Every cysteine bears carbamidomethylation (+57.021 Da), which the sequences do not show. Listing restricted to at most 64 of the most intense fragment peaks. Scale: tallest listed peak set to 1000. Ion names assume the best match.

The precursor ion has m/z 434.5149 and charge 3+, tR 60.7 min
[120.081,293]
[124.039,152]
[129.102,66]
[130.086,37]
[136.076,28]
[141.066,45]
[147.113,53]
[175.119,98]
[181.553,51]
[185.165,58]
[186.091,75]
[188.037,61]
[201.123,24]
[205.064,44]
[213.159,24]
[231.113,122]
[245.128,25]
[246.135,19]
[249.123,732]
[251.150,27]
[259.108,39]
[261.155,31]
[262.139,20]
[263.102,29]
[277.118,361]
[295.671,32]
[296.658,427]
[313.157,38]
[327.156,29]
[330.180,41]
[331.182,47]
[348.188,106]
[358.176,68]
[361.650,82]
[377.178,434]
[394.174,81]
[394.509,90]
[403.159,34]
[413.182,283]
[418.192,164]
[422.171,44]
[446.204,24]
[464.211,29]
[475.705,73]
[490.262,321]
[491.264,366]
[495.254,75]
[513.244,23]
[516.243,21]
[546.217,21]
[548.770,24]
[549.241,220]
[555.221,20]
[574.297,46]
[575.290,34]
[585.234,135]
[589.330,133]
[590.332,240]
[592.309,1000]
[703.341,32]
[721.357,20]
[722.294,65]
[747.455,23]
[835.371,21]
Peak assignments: {"147.113": "y1 +K", "262.139": "y2 +D", "422.171": "y3 +C", "585.234": "y4 +Y", "722.294": "y5 +H", "361.650": "y5(2+)", "835.371": "y6 +L", "418.192": "y6(2+)", "475.705": "y7(2+) +D", "549.241": "y8(2+) +F", "205.064": "b2 +GM[+15.9949]", "129.102": "y1-H2O", "130.086": "y1-NH3", "141.066": "b2-CH4SO", "403.159": "b4-CH4SO", "516.243": "b5-CH4SO", "413.182": "parent-CH4SO(3+)", "120.081": "Imm-F", "136.076": "Imm-Y"}
Match: GM[+15.9949]FDLHYCDK 0.99
Theoretical neutral mass: 1300.5216 Da
Precursor error: +0.9 ppm
Share of listed intensity explained: 23%
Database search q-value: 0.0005
Species: Bos taurus
Observed mass: 1300.523 Da
Termini: one end was not made by the enzyme
Stretches of unproven order: G1-M2

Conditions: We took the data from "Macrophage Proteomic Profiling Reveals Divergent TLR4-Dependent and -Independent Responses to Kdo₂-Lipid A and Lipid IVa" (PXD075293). The biological source of the sample is Mus musculus. The sample: strain: immortalized bone-marrow-derived macrophages (iBMDM); material: cells; genotype: wild type; treatment: Pam3CSK4 priming then transfected Kdo2-lipid A (double stimulation); time: 6 h priming then 24 h transfection. Protease used: trypsin. The peptide ions were fragmented by HCD; the mass spectrometer was LTQ Orbitrap Elite.